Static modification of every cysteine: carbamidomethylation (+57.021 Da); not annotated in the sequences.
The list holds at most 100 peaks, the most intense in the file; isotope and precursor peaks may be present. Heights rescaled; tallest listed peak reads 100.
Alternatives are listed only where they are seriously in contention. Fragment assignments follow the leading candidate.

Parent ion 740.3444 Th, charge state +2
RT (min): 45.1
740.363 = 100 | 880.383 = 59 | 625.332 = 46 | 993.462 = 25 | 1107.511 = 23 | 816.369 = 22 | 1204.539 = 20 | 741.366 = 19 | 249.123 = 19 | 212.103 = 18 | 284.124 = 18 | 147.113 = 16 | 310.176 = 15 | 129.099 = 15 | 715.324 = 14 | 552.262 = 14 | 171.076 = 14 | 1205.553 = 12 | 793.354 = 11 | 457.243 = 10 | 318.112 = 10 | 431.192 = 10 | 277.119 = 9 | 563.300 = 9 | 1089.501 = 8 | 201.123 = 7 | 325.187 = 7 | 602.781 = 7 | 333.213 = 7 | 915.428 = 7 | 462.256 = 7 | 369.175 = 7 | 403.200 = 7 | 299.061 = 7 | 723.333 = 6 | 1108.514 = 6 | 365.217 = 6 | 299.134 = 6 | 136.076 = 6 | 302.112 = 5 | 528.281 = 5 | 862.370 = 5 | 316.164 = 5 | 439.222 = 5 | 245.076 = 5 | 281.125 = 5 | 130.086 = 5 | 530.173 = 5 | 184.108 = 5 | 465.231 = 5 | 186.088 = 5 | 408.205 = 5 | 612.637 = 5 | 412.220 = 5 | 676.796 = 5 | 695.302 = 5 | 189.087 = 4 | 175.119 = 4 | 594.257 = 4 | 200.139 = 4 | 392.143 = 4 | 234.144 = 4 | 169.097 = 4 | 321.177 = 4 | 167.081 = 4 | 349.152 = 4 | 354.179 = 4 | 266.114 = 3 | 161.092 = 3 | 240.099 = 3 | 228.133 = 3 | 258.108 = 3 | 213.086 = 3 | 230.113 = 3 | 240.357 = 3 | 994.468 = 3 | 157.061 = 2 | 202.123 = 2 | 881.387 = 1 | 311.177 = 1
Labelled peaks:
147.11 → y1
333.21 → y3
462.26 → y4
563.30 → y5
793.35 → y7
880.38 → y8
993.46 → y9
1107.51 → y10
602.78 → y11++
189.09 → b2
130.09 → y1-NH3
862.37 → y8-H2O
1089.50 → y10-H2O
171.08 → b2-H2O
258.11 → b3-H2O
161.09 → a2
281.13 → int(SPN-H2O)
299.13 → int(SPN)
325.19 → int(PNL)
412.22 → int(SPNL)
881.39 → y8 M+1
994.47 → y9 M+1
1108.51 → y10 M+1
Best match: TSSPNLSDDTESVK, probability 0.99
Calculated monoisotopic mass: 1478.6736 Da
Precursor error: +0.4 ppm

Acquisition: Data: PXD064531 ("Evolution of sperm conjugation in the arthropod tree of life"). The sample: organism: Cuerna striata; material: spermatostyles (pooled from several males); extract: SDS-PAGE gel slice, in-gel tryptic digest; fraction: gel slice 2. Proteins were digested with trypsin. Instrument: Orbitrap Fusion Lumos.